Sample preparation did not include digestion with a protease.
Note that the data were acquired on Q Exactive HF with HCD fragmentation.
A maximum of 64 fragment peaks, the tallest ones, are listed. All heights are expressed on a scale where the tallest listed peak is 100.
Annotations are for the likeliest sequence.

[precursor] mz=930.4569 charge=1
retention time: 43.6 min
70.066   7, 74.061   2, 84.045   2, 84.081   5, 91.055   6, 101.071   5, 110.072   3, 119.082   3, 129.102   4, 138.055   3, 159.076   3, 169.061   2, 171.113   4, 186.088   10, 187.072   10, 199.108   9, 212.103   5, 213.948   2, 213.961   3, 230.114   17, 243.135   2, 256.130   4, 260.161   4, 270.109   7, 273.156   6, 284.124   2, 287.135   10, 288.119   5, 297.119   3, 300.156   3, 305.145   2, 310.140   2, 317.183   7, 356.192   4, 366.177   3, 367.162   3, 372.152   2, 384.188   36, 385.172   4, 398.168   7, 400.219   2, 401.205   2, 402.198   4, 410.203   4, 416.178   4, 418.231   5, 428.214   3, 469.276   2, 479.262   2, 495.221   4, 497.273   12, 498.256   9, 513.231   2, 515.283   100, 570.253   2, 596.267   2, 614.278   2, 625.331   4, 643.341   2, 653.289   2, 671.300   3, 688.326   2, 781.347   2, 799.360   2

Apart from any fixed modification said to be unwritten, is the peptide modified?
No, nothing to report.

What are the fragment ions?
515.283 y5 | 384.188 internal-QPTG | 230.114 internal-TQ | 497.273 y5-H2O | 287.135 internal-TGQ | 187.072 b2 | 186.088 internal-GQ | 498.256 y5-NH3 | 199.108 internal-PT | 398.168 b4-H2O | 317.183 y3 | 70.066 Imm-P | 288.119 b3 | 101.071 Imm-Q | 418.231 y4 | 212.103 internal-TQ-H2O | 495.221 b5-H2O | 171.113 internal-PT-CO | 625.331 y6-H2O | 260.161 y2 | 256.130 internal-PTG | 416.178 b4 | 159.076 a2 | 428.214 internal-TQPT | 671.300 b7 | 653.289 b7-H2O | 400.219 y4-H2O | 84.045 Imm-E-H2O | 614.278 b6 | 74.061 Imm-T | 781.347 b8-H2O | 799.360 b8 | 401.205 y4-NH3 | 596.267 b6-H2O | 513.231 b5 | 643.341 y6

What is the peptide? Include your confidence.
GETQPTGQI, 99%

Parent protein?
Deoxynucleoside triphosphate triphosphohydrolase SAMHD1 (SAMHD1, Q9Y3Z3), residues 458 to 466.

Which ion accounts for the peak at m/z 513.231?
The peak at m/z 513.231 is b5: the first 5 residues (GETQP), charge 1+.

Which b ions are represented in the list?
b2, b3, b4, b5, b6, b7 and b8.